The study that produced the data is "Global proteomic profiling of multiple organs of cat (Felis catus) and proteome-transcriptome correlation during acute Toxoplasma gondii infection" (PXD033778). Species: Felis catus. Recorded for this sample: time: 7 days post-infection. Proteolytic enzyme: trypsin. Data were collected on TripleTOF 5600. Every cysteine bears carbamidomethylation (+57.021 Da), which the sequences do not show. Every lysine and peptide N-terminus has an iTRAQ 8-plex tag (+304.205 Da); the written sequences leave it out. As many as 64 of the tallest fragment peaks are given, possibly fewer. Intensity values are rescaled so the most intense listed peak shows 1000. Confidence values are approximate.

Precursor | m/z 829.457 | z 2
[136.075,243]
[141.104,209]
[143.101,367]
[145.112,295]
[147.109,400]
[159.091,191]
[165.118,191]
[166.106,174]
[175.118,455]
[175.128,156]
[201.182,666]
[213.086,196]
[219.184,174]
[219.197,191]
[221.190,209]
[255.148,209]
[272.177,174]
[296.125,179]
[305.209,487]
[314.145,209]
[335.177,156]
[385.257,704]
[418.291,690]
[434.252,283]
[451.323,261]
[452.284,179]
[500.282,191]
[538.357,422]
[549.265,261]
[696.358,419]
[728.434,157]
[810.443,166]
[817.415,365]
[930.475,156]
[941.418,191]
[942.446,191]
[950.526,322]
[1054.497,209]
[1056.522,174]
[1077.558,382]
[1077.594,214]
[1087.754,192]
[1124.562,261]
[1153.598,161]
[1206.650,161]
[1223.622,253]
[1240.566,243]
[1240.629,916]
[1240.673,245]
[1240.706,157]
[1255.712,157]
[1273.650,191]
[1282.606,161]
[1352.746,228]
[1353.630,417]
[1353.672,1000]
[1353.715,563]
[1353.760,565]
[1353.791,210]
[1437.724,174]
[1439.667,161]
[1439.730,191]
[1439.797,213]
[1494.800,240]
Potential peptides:
1. IYFLSTEDLPR, probability 99%
Modified residues: only the fixed ones; Elemental formula: C70[13C]7H120N17[15N]O22; Backbone bonds with an ion: 7 of 10; Taxon: Felis catus
Peaks accounted for:
[136.075,243] = imm. Y
[141.104,209] = ?
[143.101,367] = ?
[145.112,295] = ?
[147.109,400] = ?
[159.091,191] = ?
[165.118,191] = ?
[166.106,174] = ?
[175.118,455] = y1+
[175.128,156] = ?
[201.182,666] = ?
[213.086,196] = ?
[219.184,174] = ?
[219.197,191] = ?
[221.190,209] = ?
[255.148,209] = y2-NH3+
[272.177,174] = ?
[296.125,179] = ?
[305.209,487] = ?
[314.145,209] = ?
[335.177,156] = ?
[385.257,704] = y3+
[418.291,690] = b1+
[434.252,283] = ?
[451.323,261] = ?
[452.284,179] = ?
[500.282,191] = y4+
[538.357,422] = ?
[549.265,261] = ?
[696.358,419] = ?
[728.434,157] = b3+
[810.443,166] = ?
[817.415,365] = y7+
[930.475,156] = y8+
[941.418,191] = ?
[942.446,191] = ?
[950.526,322] = ?
[1054.497,209] = ?
[1056.522,174] = ?
[1077.558,382] = y9+
[1077.594,214] = ?
[1087.754,192] = ?
[1124.562,261] = ?
[1153.598,161] = ?
[1206.650,161] = ?
[1223.622,253] = ?
[1240.566,243] = ?
[1240.629,916] = y10+
[1240.673,245] = ?
[1240.706,157] = ?
[1255.712,157] = ?
[1273.650,191] = b8+
[1282.606,161] = ?
[1352.746,228] = ?
[1353.630,417] = ?
[1353.672,1000] = ?
[1353.715,563] = ?
[1353.760,565] = ?
[1353.791,210] = ?
[1437.724,174] = ?
[1439.667,161] = ?
[1439.730,191] = ?
[1439.797,213] = ?
[1494.800,240] = ?